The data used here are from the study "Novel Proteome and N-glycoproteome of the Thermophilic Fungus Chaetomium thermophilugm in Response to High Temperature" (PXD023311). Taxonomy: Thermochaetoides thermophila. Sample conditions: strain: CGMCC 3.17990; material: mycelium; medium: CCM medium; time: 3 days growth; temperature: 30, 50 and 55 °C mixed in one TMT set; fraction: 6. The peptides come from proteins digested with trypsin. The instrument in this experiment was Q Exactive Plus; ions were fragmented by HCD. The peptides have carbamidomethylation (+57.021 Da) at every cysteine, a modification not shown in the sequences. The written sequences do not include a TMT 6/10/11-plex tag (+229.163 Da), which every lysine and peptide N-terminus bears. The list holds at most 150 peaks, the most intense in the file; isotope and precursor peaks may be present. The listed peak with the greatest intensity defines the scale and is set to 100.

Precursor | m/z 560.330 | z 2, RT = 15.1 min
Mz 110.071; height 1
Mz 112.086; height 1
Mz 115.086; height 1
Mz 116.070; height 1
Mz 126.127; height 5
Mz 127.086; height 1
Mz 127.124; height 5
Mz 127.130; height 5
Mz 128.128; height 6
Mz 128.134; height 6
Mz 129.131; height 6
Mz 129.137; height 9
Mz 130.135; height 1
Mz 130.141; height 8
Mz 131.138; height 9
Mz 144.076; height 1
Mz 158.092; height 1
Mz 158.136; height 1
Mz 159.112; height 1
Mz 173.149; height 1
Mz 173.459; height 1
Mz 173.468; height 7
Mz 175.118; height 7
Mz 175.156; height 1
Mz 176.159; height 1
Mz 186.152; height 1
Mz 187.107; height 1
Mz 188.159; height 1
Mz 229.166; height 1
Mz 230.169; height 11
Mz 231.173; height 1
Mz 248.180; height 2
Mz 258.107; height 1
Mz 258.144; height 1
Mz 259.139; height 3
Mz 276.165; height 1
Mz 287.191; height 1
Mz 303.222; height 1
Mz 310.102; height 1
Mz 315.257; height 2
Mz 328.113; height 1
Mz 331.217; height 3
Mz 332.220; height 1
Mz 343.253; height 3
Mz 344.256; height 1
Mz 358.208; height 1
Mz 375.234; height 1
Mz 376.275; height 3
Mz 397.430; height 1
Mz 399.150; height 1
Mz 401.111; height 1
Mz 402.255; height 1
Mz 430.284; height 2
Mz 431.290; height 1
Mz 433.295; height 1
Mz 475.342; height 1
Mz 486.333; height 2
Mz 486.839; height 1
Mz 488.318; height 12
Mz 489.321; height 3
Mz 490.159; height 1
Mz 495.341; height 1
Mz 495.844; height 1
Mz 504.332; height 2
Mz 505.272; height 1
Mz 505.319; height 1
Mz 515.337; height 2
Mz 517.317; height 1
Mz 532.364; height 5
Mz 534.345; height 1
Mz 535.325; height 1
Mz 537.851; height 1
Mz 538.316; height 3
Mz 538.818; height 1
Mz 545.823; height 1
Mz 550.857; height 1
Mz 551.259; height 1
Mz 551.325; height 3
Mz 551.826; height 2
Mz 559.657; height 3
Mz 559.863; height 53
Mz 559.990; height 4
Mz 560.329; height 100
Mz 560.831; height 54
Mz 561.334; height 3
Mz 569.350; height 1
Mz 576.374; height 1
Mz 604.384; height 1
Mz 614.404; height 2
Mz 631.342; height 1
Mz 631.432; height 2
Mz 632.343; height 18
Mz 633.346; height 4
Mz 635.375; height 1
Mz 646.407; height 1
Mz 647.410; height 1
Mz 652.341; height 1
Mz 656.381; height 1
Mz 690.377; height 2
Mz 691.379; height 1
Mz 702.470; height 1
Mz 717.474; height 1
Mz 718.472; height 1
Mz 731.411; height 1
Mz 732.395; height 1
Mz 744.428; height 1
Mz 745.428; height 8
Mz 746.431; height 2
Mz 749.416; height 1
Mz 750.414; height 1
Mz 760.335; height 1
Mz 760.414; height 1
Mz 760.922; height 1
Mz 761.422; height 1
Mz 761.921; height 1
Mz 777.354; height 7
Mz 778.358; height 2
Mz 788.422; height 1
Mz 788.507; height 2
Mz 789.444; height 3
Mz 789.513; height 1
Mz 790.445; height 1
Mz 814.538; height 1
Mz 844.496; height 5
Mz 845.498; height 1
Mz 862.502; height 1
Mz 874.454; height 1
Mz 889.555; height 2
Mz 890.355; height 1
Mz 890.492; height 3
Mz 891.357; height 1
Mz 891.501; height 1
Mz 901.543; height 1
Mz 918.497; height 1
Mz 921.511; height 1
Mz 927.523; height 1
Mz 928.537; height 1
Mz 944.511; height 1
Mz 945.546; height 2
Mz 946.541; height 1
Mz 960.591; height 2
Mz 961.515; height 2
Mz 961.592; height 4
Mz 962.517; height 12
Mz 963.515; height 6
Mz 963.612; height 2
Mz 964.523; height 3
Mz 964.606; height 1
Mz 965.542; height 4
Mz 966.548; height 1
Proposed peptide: TVSDIVTR - almost certain
Mods: only the fixed ones
Monoisotopic mass: 1118.6498 Da
Share of listed intensity explained: 61%
Bond coverage: 7 of 7
Species: Chaetomium thermophilum
Residues whose order the peaks leave open: none
Ions assigned: {"560.329": "precursor 2+", "560.831": "precursor 2+ iso1", "632.343": "b4", "488.318": "y4", "230.169": "cleaved tag", "129.137": "tag reporter", "131.138": "tag reporter", "745.428": "b5", "130.141": "tag reporter", "175.118": "y1", "128.128": "tag reporter", "129.131": "tag reporter", "128.134": "tag reporter", "127.124": "tag reporter", "126.127": "tag reporter", "844.496": "b6", "127.130": "tag reporter", "633.346": "b4 iso1", "259.139": "y2-NH3", "331.217": "b1", "551.325": "precursor-H2O 2+", "789.444": "y7", "561.334": "precursor 2+ iso2", "489.321": "y4 iso1", "690.377": "y6", "945.546": "b7", "551.826": "precursor-H2O 2+ iso1", "746.431": "b5 iso1", "430.284": "b2", "158.092": "y1-NH3", "845.498": "b6 iso1", "303.222": "a1", "790.445": "y7 iso1", "946.541": "b7 iso1", "276.165": "y2", "927.523": "b7-H2O", "231.173": "cleaved tag iso1", "358.208": "y3-NH3", "517.317": "b3", "112.086": "immonium R-NH3", "130.135": "tag reporter", "375.234": "y3", "691.379": "y6 iso1", "431.290": "b2 iso1", "332.220": "b1 iso1"}